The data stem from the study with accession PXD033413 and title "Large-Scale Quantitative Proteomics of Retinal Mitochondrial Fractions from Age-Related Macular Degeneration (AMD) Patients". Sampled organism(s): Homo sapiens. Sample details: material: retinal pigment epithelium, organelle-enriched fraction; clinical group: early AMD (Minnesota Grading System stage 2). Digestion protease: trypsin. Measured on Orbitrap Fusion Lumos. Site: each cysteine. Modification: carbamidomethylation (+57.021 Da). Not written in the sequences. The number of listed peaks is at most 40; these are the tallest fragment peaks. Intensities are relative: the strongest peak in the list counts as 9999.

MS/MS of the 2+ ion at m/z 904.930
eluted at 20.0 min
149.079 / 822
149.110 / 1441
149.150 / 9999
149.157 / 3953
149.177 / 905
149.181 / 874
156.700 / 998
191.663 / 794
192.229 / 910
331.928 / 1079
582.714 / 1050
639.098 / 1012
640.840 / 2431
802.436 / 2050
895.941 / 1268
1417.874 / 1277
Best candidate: YYSDGQHRPPPAQHR (confidence 0.60)
Explained peaks: 802.436 -> y7 | 640.840 -> y11^2 | 895.941 -> p-H2O^2